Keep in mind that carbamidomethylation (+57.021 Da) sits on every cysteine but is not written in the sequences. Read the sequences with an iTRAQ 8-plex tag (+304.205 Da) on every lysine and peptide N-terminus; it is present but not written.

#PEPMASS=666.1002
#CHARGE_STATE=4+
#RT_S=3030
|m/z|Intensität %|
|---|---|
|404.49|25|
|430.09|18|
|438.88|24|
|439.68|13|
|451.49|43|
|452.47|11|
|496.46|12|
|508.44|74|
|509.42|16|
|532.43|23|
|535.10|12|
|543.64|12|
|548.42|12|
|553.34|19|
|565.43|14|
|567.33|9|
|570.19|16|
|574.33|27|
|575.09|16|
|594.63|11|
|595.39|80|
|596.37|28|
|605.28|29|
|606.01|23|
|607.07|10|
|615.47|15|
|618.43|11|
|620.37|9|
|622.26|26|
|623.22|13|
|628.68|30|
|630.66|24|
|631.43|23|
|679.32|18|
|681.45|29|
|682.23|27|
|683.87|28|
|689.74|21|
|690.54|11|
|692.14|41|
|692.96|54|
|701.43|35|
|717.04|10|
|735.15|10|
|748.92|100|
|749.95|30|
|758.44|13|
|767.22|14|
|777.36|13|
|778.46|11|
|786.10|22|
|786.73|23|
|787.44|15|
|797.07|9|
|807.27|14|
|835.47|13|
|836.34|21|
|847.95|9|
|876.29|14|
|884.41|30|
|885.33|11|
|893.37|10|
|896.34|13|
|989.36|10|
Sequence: VQFQDM(+15.99)CATIGVDPLASGK, very high
Modifications: oxidation on M6; Elemental formula: C101[13C]14H189N29[15N]2O36S2; Theoretical neutral mass: 2660.3763 Da; Precursor error: -1.7 ppm; Residues whose order the peaks leave open: V1-Q2, F3-M6, V12-A16
Labelled peaks: b(10)-H2O²⁺ at 748.92 | y(3) at 595.39 | y(2) at 508.44 | y(1) at 451.49 | b(9)²⁺ at 701.43 | b(13)-H2O²⁺ at 884.41 | y(11)²⁺ at 681.45 | y(3) iso1 at 596.37 | y(9)²⁺ at 574.33 | b(1) or b(4)²⁺ at 404.49 | b(2) at 532.43 | b(11)²⁺ at 786.73 | y(2) iso1 at 509.42 | y(1) iso1 at 452.47 | y(12)²⁺ at 717.04 | y(13)²⁺ at 797.07

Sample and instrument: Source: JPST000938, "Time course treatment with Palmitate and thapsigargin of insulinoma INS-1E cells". Sample source (organism): Rattus rattus. Rat INS-1E insulinoma cells were treated with palmitate or thapsigargin over a time course (0, 4, 16, 24 h) in biological duplicate, each set labelled with iTRAQ 8-plex. The study maps the beta-cell proteome response to lipotoxicity and ER stress. Sample conditions: material: INS-1E insulinoma cells; strain: INS-1E. Enzyme used for proteolysis: trypsin. The mass spectrometer used was LTQ Orbitrap Velos, with CID as the fragmentation method. Fragments were measured at unit resolution, so match them within 0.5 m/z.